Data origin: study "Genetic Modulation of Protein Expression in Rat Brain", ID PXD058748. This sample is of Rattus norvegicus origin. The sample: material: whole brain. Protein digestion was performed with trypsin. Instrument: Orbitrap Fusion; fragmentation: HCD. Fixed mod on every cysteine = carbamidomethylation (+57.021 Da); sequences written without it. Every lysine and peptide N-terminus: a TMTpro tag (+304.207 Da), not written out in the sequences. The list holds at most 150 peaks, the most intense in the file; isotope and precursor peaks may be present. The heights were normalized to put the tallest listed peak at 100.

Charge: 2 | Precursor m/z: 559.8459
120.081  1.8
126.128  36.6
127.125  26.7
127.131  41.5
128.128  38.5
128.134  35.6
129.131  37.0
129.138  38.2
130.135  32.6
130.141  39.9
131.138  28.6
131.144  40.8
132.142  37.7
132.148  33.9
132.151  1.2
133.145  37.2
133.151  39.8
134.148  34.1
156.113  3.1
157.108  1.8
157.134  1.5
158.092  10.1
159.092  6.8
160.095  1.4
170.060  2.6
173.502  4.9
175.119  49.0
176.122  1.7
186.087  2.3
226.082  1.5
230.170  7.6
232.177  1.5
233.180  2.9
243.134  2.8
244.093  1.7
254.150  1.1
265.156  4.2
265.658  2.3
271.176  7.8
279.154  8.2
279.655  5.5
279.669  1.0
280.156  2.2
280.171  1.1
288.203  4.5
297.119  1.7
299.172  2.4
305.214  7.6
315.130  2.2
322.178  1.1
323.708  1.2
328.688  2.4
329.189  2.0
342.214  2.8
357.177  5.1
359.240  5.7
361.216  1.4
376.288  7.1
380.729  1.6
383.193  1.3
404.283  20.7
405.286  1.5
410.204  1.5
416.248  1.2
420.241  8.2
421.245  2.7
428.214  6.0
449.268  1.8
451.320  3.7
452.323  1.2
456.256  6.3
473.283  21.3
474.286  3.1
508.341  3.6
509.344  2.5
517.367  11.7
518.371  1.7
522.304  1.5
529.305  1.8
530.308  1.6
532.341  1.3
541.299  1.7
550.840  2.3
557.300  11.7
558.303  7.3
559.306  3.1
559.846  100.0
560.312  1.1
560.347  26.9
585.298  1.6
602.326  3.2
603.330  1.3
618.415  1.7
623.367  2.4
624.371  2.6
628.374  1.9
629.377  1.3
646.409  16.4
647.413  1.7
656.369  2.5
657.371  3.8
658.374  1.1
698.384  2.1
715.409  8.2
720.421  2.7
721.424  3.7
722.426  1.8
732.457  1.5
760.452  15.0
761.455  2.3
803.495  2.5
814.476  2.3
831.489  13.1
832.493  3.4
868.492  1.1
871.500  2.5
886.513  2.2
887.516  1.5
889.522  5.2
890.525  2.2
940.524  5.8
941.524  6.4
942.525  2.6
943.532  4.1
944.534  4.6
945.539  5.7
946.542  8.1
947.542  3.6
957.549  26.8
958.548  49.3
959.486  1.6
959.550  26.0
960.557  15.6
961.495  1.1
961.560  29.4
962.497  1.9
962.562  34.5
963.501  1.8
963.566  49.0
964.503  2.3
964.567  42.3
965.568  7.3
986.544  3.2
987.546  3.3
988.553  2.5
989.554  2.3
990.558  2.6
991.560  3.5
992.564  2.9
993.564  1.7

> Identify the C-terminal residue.
The residue is arginine (R).

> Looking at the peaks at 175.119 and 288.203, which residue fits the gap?
The residue mass of leucine or isoleucine (L/I) is 113.084, which matches the gap of 113.084.

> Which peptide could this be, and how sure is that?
{"VLENALR": 0.99}

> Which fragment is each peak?
tag reporter 126.128, tag reporter 127.125, tag reporter 127.131, tag reporter 128.128, tag reporter 128.134, tag reporter 129.131, tag reporter 129.138, tag reporter 130.135, tag reporter 130.141, tag reporter 131.138, tag reporter 131.144, tag reporter 132.142, tag reporter 132.148, tag reporter 132.151, tag reporter 133.145, tag reporter 133.151, tag reporter 134.148, y1-H2O 157.108, y1-NH3 158.092, y1 175.119, y1 iso1 176.122, y2-NH3 271.176, y2 288.203, internal-ENA-H2O 297.119, internal-NAL 299.172, cleaved tag 305.214, internal-ENA 315.130, y3-NH3 342.214, internal-LEN 357.177, y3 359.240, a1 376.288, b1 404.283, b1 iso1 405.286, internal-LENA 428.214, y4-NH3 456.256, y4 473.283, y4 iso1 474.286, b2 517.367, b2 iso1 518.371, prec-H2O^2+ 550.840, prec^2+ 559.846, prec^2+ iso1 560.347, y5-NH3 585.298, y5 602.326, y5 iso1 603.330, a3 618.415, b3 646.409, b3 iso1 647.413, y6-NH3 698.384, y6 715.409, a4 732.457, b4 760.452, b4 iso1 761.455, a5 803.495, b5 831.489, b5 iso1 832.493

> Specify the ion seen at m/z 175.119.
m/z 175.119 is assigned as y1, that is, the last residue (R), charge 1+.

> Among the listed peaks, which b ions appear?
b1, b2, b3, b4 and b5.

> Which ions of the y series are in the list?
y1, y2, y3, y4, y5 and y6.